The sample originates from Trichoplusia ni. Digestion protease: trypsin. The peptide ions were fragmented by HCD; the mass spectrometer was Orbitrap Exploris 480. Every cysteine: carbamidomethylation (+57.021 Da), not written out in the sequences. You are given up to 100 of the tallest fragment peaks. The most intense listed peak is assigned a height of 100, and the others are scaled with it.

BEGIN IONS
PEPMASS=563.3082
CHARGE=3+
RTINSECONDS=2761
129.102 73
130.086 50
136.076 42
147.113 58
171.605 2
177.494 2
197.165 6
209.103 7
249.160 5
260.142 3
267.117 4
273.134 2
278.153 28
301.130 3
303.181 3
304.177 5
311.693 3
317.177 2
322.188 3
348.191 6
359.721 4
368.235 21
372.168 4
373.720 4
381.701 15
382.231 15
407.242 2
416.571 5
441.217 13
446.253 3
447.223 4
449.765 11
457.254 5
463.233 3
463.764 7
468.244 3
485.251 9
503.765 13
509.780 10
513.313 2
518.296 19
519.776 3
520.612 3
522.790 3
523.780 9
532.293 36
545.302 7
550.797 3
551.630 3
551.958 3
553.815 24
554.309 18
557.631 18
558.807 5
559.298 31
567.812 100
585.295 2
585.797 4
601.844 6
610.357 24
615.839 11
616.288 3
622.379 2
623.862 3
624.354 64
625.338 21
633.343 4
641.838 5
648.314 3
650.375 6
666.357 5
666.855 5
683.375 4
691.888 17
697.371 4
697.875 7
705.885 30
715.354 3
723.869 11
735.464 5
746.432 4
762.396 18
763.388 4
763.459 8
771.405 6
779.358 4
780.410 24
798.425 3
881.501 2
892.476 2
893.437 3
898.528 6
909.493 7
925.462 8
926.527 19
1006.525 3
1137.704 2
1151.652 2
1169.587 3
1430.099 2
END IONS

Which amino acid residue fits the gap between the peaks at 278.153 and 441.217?
That is a gap of 163.064, so it matches tyrosine (Y) (residue mass 163.063).

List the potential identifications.
KIDRHLYHALYMK, 0.99

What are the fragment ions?
129.102  y1-H2O
130.086  y1-NH3
136.076  immonium Y
147.113  y1
209.103  internal HA
260.142  y2-H2O
273.134  internal YH-CO
278.153  y2
301.130  internal YH
317.177  b5-NH3++
322.188  internal HAL
348.191  internal ALY
372.168  internal YHA
373.720  b6-NH3++
381.701  y6++
382.231  b6++
441.217  y3
463.233  y7++
463.764  b7++
485.251  internal LYHA
513.313  b4
519.776  y8++
520.612  y12+++
523.780  b8-NH3++
532.293  b8++
557.631  p-NH3+++
558.807  b9-H2O++
559.298  b9-NH3++
567.812  b9++
615.839  b10-NH3++
622.379  a5
624.354  b10++
625.338  y5
633.343  b5-NH3
650.375  b5
666.357  y10++
666.855  y10++ isotope
697.371  b11-NH3++
705.885  b11++
715.354  y11-NH3++
723.869  y11++
735.464  a6
746.432  b6-NH3
762.396  y6
763.459  b6
771.405  b12++
780.410  y12++
898.528  a7
909.493  b7-NH3
925.462  y7
926.527  b7